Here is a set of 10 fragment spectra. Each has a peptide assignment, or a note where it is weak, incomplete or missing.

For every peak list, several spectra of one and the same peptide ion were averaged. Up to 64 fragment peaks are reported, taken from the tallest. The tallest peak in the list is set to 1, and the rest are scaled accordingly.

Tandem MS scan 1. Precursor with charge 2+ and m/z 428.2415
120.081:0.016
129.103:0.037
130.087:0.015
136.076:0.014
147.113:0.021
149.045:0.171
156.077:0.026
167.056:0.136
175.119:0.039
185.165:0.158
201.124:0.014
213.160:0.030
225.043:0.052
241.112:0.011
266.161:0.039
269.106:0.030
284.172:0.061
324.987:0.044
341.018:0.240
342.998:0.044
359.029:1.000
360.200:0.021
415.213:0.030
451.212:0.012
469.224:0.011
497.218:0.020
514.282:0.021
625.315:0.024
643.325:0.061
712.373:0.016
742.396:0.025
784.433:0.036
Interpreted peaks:
mz,ion
129.103,y1-H2O
130.087,y1-NH3
147.113,y1
185.165,a2
213.160,b2
266.161,y2-H2O
284.172,y2
415.213,y3
514.282,y4
625.315,y5-H2O
643.325,y5
742.396,y6
Best match: LVEVMHK
Match confidence: 0.99
Share of listed intensity explained: 21%
Order taken from the database: none

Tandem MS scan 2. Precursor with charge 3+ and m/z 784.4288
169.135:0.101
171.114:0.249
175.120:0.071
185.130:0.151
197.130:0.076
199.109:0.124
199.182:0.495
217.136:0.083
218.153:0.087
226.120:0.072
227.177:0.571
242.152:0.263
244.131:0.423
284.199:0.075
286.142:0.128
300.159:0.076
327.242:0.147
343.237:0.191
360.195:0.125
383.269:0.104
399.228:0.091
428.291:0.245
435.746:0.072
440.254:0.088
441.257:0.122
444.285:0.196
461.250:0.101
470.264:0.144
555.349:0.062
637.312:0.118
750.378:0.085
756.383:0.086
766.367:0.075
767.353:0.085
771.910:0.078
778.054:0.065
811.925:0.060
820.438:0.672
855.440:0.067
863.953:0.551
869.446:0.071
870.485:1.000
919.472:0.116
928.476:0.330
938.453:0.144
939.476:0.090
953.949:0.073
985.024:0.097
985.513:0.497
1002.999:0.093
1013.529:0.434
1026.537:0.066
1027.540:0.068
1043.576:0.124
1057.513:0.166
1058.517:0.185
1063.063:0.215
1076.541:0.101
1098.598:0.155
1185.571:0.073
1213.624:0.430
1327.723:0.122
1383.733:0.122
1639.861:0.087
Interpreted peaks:
mz,ion
171.114,internal GL
185.130,internal LA
199.182,a2
218.153,y2
227.177,b2
300.159,internal GLE
383.269,b4
399.228,internal VGLE
428.291,y4
470.264,y8-NH3++
771.910,y14++
811.925,y15-NH3++
820.438,y15++
855.440,y16-NH3++
863.953,y16++
919.472,y17-H2O++
928.476,y17++
985.024,y18++
1013.529,y19++
1026.537,y9-NH3
1027.540,y9-NH3 isotope
1043.576,y9
1063.063,y20++
1327.723,y12
1639.861,y15
Best match: LLVGLESPSQGNISWRGEPLAK
Match confidence: 0.99
Share of listed intensity explained: 46%
Order taken from the database: S9-Q10, G11-I13, S14-E18, P19-L20, A21-K22

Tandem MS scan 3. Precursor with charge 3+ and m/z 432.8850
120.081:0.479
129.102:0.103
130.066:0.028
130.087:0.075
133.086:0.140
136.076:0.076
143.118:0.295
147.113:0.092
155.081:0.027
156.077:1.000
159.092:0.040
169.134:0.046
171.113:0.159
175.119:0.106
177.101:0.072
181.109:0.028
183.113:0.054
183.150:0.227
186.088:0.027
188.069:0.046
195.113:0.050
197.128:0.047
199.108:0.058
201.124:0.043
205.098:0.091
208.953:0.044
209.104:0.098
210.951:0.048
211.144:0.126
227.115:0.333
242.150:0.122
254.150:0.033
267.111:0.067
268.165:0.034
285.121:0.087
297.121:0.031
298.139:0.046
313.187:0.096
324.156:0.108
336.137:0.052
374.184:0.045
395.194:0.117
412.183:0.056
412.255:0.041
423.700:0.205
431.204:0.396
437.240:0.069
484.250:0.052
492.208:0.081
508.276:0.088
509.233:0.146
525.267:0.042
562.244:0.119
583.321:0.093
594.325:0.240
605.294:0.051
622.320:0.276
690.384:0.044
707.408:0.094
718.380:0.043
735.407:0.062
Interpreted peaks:
mz,ion
120.081,F immonium
156.077,y1
177.101,internal GF-CO
183.150,a2
186.088,internal AN
195.113,internal PP
205.098,internal GF
209.104,y2-H2O
211.144,b2
227.115,y2
298.139,internal PEA
324.156,internal PPE
336.137,internal MGF
374.184,y3
395.194,y7++
412.183,internal PEAN
431.204,y4
437.240,b4
508.276,b5
509.233,internal PPEAN
525.267,internal PEANL
562.244,y5
594.325,a6
605.294,b6-NH3
622.320,b6
707.408,a7
718.380,b7-NH3
735.407,b7
Best match: LPPEANLMGFAH
Match confidence: 0.99
Share of listed intensity explained: 64%
Protein match: Hydrogenase-1 large chain (hyaB, P0ACD8)
Order taken from the database: L1-P2, P3-E4

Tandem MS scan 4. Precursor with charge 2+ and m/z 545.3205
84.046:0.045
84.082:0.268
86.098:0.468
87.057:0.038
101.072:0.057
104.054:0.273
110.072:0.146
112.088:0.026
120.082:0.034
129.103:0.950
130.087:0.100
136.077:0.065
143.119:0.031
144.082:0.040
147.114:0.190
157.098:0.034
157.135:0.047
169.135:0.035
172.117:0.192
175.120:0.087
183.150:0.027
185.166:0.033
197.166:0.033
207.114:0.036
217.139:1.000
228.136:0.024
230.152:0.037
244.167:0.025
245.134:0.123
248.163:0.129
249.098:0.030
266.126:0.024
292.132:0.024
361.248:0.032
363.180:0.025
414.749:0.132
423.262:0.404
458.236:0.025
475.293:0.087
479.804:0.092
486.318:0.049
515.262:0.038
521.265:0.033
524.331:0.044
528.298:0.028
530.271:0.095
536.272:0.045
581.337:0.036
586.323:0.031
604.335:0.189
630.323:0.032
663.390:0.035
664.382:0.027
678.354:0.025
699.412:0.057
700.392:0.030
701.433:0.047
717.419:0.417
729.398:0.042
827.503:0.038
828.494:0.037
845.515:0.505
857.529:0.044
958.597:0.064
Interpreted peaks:
mz,ion
84.046,E-H2O immonium
84.082,K-NH3 immonium
86.098,L/I immonium
87.057,N immonium
104.054,M immonium
129.103,y1-H2O
130.087,y1-NH3
147.114,y1
217.139,a2
228.136,internal NL
230.152,y2-H2O
245.134,b2
248.163,y2
361.248,y3
414.749,y7-NH3++
423.262,y7++
458.236,internal ENLT
475.293,y4
479.804,y8++
486.318,b4
586.323,y5-H2O
604.335,y5
699.412,y6-H2O
700.392,y6-NH3
717.419,y6
729.398,b6
827.503,y7-H2O
828.494,y7-NH3
845.515,y7
958.597,y8
Best match: MIKIENLTK
Match confidence: 0.99
Share of listed intensity explained: 79%
Order taken from the database: none

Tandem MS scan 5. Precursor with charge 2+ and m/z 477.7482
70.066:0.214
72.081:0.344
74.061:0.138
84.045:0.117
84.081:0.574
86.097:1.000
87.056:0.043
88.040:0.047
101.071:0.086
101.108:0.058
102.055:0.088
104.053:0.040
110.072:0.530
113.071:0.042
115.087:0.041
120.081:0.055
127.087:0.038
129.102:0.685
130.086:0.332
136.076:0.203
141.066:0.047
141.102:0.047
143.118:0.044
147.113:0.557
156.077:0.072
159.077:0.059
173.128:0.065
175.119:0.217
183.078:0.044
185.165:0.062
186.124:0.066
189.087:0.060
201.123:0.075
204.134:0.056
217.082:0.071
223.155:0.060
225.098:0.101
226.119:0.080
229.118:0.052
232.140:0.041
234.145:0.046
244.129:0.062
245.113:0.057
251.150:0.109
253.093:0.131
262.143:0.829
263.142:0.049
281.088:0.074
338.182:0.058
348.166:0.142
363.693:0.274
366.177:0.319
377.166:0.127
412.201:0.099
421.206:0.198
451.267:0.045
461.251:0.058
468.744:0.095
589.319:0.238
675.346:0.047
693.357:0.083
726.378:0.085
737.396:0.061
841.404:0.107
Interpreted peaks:
mz,ion
72.081,V immonium
84.081,K-NH3 immonium
86.097,L/I immonium
88.040,D immonium
101.108,K immonium
110.072,H immonium
129.102,y1-H2O
130.086,y1-NH3
147.113,y1
201.123,a2
223.155,internal HL-CO
225.098,internal N[+0.9840]H-CO
229.118,b2
244.129,y2-H2O
245.113,y2-NH3
251.150,internal HL
253.093,internal N[+0.9840]H
262.143,y2
263.142,y2 isotope
338.182,a3
348.166,b3-H2O
363.693,y6++
366.177,b3
377.166,y3
412.201,y7-H2O++
421.206,y7++
461.251,b4-H2O
468.744,precursor-H2O++
589.319,y5
675.346,b6-H2O
693.357,b6
726.378,y6
841.404,y7
Best match: LN[+0.9840]HLVDDK
Match confidence: 0.99
Share of listed intensity explained: 76%
Protein match: DNA-directed RNA polymerase subunit beta (rpoB, P0A8V2)
Order taken from the database: L4-V5

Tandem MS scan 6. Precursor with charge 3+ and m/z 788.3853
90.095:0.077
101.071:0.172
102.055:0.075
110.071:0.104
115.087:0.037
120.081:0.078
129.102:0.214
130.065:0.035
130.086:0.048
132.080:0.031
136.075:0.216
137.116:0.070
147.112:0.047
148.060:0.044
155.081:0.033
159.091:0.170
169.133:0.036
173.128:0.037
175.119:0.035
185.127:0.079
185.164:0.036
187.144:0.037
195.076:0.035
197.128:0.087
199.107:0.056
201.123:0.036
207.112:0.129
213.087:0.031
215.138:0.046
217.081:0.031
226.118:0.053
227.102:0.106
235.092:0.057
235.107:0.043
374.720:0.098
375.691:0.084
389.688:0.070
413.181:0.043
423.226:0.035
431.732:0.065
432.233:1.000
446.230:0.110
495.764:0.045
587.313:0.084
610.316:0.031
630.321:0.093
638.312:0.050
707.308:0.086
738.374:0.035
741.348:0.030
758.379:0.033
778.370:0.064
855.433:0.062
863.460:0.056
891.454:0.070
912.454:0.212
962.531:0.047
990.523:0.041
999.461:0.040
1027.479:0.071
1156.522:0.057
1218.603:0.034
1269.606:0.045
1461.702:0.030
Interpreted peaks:
mz,ion
101.071,Q immonium
102.055,E immonium
120.081,F immonium
129.102,y1-H2O
130.086,y1-NH3
147.112,y1
159.091,W immonium
187.144,a2
197.128,b2-H2O
201.123,y2-NH3
215.138,b2
423.226,b4-NH3
738.374,b6-NH3
1218.603,y10
1461.702,y12
Best match: LTQPEWFGWSQEKRNEEAK
Match confidence: 0.60

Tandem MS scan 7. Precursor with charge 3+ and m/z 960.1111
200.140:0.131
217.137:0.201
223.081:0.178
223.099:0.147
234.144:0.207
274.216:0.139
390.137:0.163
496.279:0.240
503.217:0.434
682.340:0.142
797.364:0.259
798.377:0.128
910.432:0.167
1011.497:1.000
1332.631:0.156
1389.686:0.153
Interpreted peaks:
mz,ion
217.137,a2
234.144,y2
390.137,internal MEE
496.279,y4
503.217,b4
682.340,y6
797.364,y7
798.377,y7 isotope
1011.497,y9
Best match: LMEEISYDASDLSGQN[+0.9840]ITIDADYVSK
Match confidence: 0.90
Share of listed intensity explained: 72%
Protein match: ATP-dependent protease ATPase subunit HslU (hslU, P0A6H5)
Order taken from the database: L1-E4, I5-I17, T18-I19, A21-D22, Y23-V24, S25-K26

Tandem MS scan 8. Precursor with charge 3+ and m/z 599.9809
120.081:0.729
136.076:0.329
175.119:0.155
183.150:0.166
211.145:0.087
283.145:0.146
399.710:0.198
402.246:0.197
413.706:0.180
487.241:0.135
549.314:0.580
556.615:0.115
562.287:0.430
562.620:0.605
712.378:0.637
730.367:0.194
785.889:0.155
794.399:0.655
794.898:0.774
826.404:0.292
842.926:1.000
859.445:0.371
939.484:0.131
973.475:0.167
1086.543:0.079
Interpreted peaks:
mz,ion
120.081,F immonium
136.076,Y immonium
175.119,y1
183.150,a2
211.145,b2
402.246,y3
413.706,b7++
549.314,y4
562.287,y13+++
562.620,y13+++ isotope
712.378,y5
730.367,y11++
785.889,y12-NH3++
794.399,y12++
794.898,y12++ isotope
826.404,b7
842.926,y13++
859.445,y6
939.484,b8
Best match: LPQDRESLFYFNLR
Match confidence: 0.99
Share of listed intensity explained: 90%
Order taken from the database: D4-S7, N12-L13

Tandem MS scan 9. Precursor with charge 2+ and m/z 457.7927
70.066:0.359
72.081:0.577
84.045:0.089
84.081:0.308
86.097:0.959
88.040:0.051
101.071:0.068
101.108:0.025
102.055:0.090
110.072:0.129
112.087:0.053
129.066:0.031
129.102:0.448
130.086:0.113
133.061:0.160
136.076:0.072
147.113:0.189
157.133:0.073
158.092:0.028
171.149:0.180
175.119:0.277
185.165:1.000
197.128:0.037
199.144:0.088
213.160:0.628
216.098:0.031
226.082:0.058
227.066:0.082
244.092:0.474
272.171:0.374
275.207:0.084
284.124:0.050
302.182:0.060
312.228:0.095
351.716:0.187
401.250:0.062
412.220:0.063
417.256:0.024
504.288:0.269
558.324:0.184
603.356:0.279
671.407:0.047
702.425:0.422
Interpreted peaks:
mz,ion
72.081,V immonium
84.081,K-NH3 immonium
86.097,L/I immonium
101.108,K immonium
112.087,R-NH3 immonium
158.092,y1-NH3
171.149,internal VV-CO
175.119,y1
185.165,a2
199.144,internal VV
213.160,b2
302.182,y5++
312.228,b3
351.716,y6++
401.250,y7++
417.256,y3
504.288,y4
603.356,y5
702.425,y6
Best match: LVVVSNKR
Match confidence: 0.99
Share of listed intensity explained: 62%
Protein match: Uncharacterized protein YhhM (yhhM, P37615)
Order taken from the database: N6-K7

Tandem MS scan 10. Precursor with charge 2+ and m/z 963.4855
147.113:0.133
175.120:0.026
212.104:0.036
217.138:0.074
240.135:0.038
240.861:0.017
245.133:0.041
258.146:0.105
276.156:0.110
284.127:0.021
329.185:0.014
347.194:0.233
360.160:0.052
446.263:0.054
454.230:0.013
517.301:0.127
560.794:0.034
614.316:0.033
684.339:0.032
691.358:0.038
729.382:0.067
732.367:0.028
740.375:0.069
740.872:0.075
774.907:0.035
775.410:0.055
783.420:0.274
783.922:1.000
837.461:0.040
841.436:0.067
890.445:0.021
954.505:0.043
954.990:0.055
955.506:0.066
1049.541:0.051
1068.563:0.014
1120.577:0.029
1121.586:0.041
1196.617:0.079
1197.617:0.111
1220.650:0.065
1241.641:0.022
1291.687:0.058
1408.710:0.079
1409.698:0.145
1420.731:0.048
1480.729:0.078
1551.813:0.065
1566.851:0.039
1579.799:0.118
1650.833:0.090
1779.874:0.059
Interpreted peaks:
mz,ion
147.113,y1
212.104,internal PN
217.138,a2
245.133,b2
258.146,y2-H2O
276.156,y2
284.127,internal PDA
329.185,y3-H2O
347.194,y3
360.160,b3
446.263,y4
454.230,internal PDAVA
517.301,y5
614.316,y6-H2O
684.339,b6
729.382,y7
732.367,b13-NH3++
740.872,b13++
774.907,y14-H2O++
775.410,y14-NH3++
783.922,y14++
841.436,y15++
890.445,b16++
954.505,precursor-H2O++
954.990,precursor-NH3++
955.506,precursor-NH3++ isotope
1068.563,b9
1197.617,b10
1409.698,b12
1480.729,b13
1551.813,a14
1566.851,y14
1579.799,b14
1650.833,b15
1779.874,b16
Best match: MLDPNLLRN[+0.9840]EPDAVAEK
Match confidence: 0.55
Lower-ranked matches: MLDPN[+0.9840]LLRNEPDAVAEK (0.45)
Protein match: Serine--tRNA ligase (serS, P0A8L1)

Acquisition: Sample: Escherichia coli. Precursors were fragmented using HCD.